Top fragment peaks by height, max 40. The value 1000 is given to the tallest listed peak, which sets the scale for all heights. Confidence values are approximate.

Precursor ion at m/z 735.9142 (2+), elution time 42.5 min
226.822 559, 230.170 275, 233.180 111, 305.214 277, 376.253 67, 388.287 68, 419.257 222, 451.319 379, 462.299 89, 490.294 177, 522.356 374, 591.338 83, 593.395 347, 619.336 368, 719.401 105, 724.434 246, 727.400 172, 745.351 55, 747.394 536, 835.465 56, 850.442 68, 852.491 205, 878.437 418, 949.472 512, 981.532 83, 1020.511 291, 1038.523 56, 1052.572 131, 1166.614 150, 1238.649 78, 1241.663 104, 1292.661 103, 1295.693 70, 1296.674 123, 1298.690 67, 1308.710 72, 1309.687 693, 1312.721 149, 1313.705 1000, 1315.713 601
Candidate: [TMTpro]-NAEQMAAK[TMTpro] (99%)
Chemical formula: C50[13C]14H109N13[15N]4O19S
Theoretical neutral mass: 1469.8157 Da
Precursor error: -1.3 ppm
Share of listed intensity explained: 54%
Backbone bonds with an ion: 7 of 7
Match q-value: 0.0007
From protein: Ribonuclease 3 (rnc, Q6MLR5)
Measured neutral mass: 1469.814 Da
Residues the ladder does not order: none
Peaks accounted for: intact tag 305.214; b1 419.257; y1 451.319; a2 462.299; b2 490.294; y2 522.356; a3 591.338; y3 593.395; b3 619.336; a4 719.401; y4 724.434; parent-NH3++ 727.400; b4 747.394; y5-NH3 835.465; a5 850.442; y5 852.491; b5 878.437; b6 949.472; y6 981.532; b7 1020.511; y7 1052.572

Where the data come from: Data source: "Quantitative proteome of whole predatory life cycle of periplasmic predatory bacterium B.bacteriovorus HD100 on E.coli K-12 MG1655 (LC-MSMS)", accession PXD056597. Organism: Bdellovibrio bacteriovorus HD100. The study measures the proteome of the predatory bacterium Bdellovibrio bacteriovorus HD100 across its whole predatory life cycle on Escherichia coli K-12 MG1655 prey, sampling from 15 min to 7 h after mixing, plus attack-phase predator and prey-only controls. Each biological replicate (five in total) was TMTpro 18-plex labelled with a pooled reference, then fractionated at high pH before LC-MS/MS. Recorded for this sample: strain: HD100 and K-12 MG1655; material: cell pellet; genotype: wild type; medium: Ca/HEPES buffer. Digested with trypsin. Instrument = Orbitrap Fusion Lumos.